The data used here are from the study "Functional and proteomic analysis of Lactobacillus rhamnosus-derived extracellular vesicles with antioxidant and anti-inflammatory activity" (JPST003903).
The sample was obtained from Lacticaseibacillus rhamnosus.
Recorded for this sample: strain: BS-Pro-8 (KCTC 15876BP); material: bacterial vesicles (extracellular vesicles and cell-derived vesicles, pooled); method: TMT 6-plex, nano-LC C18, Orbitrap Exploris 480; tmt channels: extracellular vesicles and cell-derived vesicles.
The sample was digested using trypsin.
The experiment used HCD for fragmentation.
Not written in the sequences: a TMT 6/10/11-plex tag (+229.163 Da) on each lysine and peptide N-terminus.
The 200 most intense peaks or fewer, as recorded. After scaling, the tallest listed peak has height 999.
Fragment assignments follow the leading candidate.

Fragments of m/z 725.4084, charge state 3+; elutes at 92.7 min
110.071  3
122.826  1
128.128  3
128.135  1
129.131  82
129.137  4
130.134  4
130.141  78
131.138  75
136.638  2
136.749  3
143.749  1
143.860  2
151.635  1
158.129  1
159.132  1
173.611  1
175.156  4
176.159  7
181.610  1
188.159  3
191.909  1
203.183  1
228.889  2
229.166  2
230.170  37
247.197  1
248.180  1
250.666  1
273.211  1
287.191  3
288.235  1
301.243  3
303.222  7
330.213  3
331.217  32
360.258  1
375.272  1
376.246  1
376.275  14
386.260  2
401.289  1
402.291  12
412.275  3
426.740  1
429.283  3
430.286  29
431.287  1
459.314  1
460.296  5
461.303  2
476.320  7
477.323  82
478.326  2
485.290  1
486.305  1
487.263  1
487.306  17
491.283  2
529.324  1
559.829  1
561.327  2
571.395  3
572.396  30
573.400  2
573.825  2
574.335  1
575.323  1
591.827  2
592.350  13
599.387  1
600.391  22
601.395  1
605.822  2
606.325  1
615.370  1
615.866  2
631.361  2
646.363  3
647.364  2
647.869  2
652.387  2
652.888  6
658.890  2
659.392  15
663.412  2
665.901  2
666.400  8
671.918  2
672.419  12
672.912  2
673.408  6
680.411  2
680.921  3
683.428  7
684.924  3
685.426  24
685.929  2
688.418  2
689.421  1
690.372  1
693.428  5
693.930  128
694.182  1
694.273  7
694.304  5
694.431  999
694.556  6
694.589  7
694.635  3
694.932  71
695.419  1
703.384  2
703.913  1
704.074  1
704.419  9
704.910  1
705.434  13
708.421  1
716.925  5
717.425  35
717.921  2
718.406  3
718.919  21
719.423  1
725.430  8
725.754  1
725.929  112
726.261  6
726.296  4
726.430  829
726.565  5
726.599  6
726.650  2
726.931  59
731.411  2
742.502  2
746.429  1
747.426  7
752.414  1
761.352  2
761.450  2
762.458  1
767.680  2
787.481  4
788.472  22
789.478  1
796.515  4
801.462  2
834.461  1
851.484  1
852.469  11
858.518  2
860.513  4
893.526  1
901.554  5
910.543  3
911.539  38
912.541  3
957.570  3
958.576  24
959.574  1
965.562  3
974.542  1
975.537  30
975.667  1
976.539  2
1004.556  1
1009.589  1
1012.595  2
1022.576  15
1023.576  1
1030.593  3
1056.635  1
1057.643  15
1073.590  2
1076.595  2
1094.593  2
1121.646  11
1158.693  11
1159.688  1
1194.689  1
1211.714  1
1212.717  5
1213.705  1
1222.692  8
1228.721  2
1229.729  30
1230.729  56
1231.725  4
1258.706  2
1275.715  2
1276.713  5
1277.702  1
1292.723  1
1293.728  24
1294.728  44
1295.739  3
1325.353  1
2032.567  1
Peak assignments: 110.07 -> imm(H), 128.13 -> reporter ion, 128.14 -> reporter ion, 129.13 -> reporter ion, 129.14 -> reporter ion, 130.13 -> reporter ion, 130.14 -> reporter ion, 131.14 -> reporter ion, 230.17 -> intact tag, 376.28 -> y1, 487.31 -> y2-NH3, 605.82 -> b9 2+, 606.33 -> b9 2+ isotope, 688.42 -> y4-CH4SO, 689.42 -> y4-CH4SO isotope, 703.38 -> b11-NH3 2+, 704.07 -> precursor-CH4SO 3+, 752.41 -> y4, 787.48 -> b5, 834.46 -> y5-NH3, 851.48 -> y5, 958.58 -> b7, 959.57 -> b7 isotope, 1009.59 -> b8-CH4SO, 1073.59 -> b8
Likeliest peptide: M[Oxidation]IIAIGNDHIVTM[Oxidation]QK
Certainty: low, 60%
Competing matches: anything else (low, 40%)
Observed mass: 2173.203 Da